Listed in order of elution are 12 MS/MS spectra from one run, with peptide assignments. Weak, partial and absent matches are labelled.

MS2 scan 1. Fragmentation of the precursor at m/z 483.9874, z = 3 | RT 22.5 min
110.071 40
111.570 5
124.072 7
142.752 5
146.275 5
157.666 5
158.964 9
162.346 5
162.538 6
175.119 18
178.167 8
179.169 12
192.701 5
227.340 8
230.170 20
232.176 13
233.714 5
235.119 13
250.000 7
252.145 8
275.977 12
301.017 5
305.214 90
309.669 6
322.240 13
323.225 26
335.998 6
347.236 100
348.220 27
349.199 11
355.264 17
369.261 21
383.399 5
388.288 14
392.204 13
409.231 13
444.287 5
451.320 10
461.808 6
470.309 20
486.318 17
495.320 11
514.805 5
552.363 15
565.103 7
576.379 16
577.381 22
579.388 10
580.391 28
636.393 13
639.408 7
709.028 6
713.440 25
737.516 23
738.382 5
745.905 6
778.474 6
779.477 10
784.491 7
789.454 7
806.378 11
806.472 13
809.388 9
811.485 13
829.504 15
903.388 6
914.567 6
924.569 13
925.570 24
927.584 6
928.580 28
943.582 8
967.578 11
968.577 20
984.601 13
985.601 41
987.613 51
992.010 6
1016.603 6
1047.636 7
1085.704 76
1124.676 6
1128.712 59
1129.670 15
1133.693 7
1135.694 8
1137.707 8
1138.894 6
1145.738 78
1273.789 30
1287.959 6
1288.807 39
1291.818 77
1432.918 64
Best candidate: unidentified

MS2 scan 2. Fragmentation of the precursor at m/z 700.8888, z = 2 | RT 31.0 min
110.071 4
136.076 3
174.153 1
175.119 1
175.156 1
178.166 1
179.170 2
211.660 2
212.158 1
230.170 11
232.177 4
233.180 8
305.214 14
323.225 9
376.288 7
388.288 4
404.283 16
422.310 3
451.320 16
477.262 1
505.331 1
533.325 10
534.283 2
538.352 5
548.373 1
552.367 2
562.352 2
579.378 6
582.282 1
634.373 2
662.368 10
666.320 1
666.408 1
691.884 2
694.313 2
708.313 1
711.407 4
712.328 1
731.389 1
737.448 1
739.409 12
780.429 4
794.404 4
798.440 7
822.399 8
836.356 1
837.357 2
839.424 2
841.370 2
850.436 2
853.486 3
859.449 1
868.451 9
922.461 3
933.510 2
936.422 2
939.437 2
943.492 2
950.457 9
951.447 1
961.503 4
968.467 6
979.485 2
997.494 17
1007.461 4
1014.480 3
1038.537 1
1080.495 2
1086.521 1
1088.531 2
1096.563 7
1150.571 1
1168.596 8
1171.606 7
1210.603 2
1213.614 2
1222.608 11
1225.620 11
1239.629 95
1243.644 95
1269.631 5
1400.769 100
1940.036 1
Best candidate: none found

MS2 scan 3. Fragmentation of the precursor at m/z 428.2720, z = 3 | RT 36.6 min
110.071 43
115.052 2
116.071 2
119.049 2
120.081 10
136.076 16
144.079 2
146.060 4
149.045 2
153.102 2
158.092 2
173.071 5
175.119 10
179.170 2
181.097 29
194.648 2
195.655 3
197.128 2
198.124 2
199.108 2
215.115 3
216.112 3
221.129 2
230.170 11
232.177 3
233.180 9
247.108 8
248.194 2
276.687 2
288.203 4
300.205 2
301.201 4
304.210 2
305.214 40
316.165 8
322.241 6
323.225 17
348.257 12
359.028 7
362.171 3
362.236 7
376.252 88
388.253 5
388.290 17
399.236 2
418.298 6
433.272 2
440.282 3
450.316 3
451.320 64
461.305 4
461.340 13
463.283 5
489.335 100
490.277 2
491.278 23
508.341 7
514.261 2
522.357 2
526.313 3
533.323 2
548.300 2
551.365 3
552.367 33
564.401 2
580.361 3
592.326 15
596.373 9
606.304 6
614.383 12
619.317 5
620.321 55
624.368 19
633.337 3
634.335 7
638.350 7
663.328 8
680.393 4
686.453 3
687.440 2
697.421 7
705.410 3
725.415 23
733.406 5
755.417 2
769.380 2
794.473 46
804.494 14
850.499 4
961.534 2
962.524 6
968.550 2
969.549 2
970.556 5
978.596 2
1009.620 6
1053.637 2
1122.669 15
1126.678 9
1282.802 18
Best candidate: no reliable match

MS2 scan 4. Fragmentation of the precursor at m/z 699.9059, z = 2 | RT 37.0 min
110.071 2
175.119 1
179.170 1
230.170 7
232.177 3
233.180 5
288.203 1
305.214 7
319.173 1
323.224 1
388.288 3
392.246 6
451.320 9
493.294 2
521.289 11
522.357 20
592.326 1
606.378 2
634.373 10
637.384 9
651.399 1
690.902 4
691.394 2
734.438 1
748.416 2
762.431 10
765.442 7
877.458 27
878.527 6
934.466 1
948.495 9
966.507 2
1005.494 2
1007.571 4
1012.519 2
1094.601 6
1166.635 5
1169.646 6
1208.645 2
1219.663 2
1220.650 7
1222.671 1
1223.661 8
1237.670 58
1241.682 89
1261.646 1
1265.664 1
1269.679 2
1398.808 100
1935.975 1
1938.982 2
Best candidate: [TMTpro]-SELQDAK[TMTpro] - fairly confident, 95%
Peaks accounted for:
451.320 y1 +K[TMTpro]
522.357 y2 +A
637.384 y3 +D
765.442 y4 +Q
878.527 y5 +L
1007.571 y6 +E
392.246 b1 +[TMTpro]-S
521.289 b2 +E
634.373 b3 +L
762.431 b4 +Q
877.458 b5 +D
948.495 b6 +A
748.416 y4-NH3
493.294 a2
606.378 a3
734.438 a4
690.902 parent-H2O²⁺
691.394 parent-NH3²⁺
1398.808 parent
305.214 whole tag

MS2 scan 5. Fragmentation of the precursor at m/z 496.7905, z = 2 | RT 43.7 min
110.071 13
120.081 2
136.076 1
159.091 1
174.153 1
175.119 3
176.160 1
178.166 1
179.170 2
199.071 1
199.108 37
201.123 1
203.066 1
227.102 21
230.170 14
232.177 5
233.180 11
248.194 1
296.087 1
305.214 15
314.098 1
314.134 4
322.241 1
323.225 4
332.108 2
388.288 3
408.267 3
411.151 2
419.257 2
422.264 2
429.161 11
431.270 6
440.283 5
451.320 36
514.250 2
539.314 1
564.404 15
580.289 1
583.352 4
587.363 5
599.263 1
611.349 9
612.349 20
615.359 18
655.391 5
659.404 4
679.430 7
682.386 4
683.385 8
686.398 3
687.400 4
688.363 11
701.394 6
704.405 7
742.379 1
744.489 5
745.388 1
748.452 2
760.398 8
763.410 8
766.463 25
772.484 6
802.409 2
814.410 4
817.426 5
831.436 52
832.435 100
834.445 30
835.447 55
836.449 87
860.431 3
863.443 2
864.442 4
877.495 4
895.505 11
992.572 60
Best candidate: unidentified

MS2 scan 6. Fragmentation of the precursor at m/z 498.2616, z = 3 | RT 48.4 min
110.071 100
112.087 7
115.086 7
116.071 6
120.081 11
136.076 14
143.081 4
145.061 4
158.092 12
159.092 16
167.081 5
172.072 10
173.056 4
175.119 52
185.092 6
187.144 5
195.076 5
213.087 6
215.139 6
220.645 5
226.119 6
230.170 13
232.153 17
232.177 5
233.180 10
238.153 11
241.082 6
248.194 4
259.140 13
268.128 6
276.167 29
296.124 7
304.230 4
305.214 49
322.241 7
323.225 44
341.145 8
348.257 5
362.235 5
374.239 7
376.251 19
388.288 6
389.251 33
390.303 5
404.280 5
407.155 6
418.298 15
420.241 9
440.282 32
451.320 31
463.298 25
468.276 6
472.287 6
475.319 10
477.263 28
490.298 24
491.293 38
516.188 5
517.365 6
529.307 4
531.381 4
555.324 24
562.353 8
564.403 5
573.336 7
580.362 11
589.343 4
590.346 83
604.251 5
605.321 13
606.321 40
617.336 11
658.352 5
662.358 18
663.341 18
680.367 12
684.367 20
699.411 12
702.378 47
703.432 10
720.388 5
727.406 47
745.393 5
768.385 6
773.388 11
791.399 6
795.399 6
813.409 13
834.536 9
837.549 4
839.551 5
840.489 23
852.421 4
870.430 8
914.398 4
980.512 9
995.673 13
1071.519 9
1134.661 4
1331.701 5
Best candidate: no confident match

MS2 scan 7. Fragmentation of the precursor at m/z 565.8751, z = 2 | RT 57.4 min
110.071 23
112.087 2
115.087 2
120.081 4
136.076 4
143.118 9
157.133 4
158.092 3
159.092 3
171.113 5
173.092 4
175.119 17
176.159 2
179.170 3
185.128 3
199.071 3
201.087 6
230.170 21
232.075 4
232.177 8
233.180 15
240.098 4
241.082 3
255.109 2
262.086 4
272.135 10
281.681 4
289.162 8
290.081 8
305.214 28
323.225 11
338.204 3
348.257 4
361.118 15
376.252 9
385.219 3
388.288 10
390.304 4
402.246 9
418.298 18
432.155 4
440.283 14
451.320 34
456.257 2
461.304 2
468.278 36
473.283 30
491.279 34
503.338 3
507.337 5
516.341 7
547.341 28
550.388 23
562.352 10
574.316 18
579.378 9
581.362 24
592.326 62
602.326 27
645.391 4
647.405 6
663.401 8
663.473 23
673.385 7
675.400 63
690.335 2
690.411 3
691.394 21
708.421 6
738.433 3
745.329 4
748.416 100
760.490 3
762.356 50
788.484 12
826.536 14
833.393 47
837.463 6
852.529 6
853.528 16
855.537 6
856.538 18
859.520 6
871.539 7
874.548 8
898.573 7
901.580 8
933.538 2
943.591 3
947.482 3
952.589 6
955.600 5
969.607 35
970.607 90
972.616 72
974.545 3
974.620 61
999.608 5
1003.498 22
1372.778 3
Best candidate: no reliable match
Several fragments fit a peptide of similar m/z: [TMTpro]-LEQIAEEQK[TMTpro], 3+, precursor 566.00. Ions: y1 451.320, b2 547.341, y2 579.378, b3 675.400, y3 708.421, b4 788.484, y4 837.463, b5 859.520

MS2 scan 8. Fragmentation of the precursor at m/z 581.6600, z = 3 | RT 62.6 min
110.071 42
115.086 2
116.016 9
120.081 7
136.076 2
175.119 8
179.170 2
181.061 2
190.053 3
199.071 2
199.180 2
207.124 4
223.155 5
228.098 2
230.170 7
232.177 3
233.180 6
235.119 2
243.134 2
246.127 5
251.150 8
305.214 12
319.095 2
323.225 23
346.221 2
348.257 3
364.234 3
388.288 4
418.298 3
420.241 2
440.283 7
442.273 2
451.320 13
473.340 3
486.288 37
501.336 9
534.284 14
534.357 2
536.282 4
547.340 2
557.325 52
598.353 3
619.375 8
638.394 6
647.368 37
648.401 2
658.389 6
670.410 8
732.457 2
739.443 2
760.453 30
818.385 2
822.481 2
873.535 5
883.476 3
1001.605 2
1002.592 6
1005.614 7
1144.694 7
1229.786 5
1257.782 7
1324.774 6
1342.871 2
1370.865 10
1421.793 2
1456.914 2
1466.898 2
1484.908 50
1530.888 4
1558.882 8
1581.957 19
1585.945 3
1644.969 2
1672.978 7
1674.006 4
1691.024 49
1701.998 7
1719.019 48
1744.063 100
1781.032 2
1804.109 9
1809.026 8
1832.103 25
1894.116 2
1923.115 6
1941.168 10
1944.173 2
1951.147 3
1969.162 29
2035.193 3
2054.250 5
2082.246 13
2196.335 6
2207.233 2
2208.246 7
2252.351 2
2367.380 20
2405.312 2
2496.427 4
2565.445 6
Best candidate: no confident match

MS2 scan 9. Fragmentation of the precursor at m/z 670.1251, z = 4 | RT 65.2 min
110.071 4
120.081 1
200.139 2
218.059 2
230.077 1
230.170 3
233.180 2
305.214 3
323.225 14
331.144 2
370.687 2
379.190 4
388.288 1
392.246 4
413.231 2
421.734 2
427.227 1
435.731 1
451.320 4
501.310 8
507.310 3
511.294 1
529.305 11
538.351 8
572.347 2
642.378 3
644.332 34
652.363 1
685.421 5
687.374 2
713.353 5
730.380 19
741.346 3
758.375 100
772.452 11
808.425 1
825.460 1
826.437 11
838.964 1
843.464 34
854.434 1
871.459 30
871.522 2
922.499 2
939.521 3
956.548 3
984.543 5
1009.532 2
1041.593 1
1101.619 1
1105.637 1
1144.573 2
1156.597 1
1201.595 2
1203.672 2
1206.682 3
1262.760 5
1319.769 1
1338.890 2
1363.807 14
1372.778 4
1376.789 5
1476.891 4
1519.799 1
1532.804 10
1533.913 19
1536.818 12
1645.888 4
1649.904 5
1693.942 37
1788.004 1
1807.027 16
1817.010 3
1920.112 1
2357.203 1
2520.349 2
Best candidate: no confident match

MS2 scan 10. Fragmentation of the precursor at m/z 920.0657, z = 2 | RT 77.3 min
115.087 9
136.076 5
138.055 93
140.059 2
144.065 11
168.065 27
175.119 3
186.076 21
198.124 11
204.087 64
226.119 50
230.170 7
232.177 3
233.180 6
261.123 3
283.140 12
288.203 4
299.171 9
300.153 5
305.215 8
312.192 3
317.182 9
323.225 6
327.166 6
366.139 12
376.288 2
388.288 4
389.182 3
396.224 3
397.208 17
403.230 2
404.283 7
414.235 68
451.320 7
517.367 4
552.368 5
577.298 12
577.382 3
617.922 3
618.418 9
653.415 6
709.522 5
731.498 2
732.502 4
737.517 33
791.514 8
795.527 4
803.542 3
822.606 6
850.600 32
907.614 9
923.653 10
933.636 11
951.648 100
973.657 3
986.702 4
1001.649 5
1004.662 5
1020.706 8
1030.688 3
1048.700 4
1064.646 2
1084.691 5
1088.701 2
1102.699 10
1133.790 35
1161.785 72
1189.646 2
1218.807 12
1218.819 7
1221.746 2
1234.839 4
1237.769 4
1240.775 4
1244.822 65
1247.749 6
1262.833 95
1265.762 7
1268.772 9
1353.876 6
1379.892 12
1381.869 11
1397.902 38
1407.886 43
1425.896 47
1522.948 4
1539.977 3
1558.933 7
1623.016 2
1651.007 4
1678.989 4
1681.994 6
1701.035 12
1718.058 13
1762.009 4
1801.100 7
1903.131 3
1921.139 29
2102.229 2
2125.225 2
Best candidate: no confident match

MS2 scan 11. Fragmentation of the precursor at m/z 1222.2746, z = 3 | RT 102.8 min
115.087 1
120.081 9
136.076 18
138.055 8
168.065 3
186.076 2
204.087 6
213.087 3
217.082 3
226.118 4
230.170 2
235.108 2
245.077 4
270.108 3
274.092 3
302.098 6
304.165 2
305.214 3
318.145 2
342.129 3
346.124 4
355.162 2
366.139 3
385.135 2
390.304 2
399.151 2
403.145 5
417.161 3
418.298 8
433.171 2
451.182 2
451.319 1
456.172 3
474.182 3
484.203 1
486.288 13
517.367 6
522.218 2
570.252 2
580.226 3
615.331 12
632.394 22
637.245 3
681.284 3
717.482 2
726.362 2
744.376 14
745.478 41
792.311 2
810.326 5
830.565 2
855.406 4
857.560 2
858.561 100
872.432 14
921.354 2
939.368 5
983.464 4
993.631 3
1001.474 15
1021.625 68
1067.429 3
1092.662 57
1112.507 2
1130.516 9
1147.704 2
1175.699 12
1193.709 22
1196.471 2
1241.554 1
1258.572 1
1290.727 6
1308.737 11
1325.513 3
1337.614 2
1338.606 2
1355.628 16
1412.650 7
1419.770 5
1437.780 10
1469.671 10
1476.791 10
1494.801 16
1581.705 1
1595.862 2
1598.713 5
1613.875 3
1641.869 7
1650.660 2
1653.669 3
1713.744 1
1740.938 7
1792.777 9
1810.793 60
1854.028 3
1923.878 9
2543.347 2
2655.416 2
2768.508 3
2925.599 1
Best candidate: none found

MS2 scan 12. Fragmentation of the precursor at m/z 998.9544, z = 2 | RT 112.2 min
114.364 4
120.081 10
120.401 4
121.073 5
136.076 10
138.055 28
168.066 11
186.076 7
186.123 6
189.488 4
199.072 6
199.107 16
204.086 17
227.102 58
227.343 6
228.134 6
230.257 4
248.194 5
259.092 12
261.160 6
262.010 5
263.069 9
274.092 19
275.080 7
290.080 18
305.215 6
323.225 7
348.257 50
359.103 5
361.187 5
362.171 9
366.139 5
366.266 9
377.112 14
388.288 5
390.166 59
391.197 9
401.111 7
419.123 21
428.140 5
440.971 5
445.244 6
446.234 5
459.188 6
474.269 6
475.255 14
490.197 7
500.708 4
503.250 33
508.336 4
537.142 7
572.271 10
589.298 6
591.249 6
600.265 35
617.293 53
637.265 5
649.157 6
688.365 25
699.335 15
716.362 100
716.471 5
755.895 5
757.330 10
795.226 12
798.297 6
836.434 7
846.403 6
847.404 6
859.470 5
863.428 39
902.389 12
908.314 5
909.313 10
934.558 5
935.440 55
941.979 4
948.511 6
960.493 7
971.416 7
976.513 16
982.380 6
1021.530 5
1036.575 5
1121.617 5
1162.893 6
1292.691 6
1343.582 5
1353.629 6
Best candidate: unassigned

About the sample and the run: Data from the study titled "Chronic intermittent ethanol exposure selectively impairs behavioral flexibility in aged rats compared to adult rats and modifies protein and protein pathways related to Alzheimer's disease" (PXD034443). Sample species: Rattus norvegicus. Experimental condition: material: hippocampus; time: aged (70 weeks old at start); tmt mix: ethanol gavage and water gavage rats; fraction: 19. The proteins were cleaved with trypsin. Analysis was carried out on Q Exactive HF.